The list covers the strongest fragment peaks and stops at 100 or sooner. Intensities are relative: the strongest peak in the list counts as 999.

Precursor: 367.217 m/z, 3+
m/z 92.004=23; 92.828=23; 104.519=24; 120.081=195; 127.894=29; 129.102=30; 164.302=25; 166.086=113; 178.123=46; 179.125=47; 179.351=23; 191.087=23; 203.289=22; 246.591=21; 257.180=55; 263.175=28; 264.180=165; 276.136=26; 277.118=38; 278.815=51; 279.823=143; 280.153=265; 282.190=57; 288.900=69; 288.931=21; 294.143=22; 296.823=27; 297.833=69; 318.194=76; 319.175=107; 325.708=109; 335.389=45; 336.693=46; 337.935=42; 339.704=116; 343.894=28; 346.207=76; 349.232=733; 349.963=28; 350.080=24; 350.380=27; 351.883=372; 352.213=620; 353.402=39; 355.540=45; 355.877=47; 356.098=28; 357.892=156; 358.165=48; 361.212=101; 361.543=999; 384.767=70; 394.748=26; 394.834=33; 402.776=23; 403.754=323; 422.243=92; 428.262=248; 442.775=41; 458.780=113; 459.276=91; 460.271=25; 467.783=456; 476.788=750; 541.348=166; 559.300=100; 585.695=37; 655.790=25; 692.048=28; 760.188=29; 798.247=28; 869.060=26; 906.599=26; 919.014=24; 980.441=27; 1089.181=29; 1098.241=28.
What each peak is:
F immonium	120.08
y1+	166.09
y2-H2O+	276.14
y2-NH3+	277.12
y4++	280.15
y2+	294.14
y5++	336.69
b6++	339.70
precursor-H2O+++	361.21
precursor-NH3+++	361.54
b7-H2O++	394.75
b7++	403.75
y3+	422.24
b4+	428.26
b8-H2O++	458.78
b8-NH3++	459.28
b8++	467.78
b5+	541.35
y4+	559.30
Suggested sequence: SRLALHKQF
Est. probability: 0.99
Not ruled out: nothing close
PTMs: none
Chemical formula: C50H82N16O12
Bond coverage: 5 of 8
Taxon: Homo sapiens
Residues whose order the peaks leave open: S1-A4

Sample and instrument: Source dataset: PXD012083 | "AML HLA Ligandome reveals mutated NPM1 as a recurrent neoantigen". Origin (species): Homo sapiens. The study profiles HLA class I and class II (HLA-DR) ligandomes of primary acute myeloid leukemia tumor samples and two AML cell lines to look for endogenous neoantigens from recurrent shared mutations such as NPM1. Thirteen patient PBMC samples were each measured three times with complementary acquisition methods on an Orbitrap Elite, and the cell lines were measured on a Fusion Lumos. Sample details: material: peripheral blood mononuclear cells; clinical group: acute myeloid leukemia; extract: HLA-bound peptides (immunoprecipitation). Prep note: protease digestion skipped. Dissociation method: CID.